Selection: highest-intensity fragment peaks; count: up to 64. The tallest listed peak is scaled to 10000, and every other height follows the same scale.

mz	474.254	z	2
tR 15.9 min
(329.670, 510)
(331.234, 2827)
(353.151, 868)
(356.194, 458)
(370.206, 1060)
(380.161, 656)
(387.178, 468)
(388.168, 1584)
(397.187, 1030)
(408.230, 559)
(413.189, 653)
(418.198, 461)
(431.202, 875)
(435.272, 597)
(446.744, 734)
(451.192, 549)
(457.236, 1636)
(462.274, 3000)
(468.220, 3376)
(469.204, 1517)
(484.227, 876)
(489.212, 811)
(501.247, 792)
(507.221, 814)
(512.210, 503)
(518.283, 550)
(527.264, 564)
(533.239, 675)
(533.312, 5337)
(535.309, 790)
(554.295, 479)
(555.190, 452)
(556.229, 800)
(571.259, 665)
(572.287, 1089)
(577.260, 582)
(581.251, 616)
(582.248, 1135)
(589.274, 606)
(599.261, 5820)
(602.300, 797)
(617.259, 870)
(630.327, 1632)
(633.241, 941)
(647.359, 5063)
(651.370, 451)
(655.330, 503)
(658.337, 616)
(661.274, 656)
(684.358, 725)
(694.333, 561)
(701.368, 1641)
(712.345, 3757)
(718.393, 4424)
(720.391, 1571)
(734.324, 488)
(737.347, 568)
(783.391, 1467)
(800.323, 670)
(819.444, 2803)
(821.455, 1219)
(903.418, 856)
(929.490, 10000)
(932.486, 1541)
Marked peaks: 331.234 = y3, 462.274 = y4, 533.312 = y5, 647.359 = y6, 718.393 = y7, 819.444 = y8, 630.327 = y6-NH3, 701.368 = y7-NH3, 397.187 = b4-H2O, 468.220 = b5-H2O, 469.204 = b5-NH3, 599.261 = b6-H2O, 712.345 = b7-H2O, 783.391 = b8-H2O, 388.168 = int(ANAM)
Leading candidate: QTANAMLAK (0.99)
Elemental formula: C39H70N12O13S
Calculated monoisotopic mass: 946.4906 Da
Intensity explained: 50%
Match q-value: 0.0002
From protein: RagB/SusD domain protein (Fjoh_3126, A5FF76)
Species: Flavobacterium johnsoniae
Neutral mass: 946.493 Da

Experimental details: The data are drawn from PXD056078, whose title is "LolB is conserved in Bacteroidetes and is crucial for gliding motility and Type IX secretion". Sample from Flavobacterium johnsoniae. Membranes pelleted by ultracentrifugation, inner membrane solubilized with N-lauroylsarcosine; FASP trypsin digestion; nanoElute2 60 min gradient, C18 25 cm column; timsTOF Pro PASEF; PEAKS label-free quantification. Digestion of the proteins employed trypsin. Instrument = timsTOF Pro.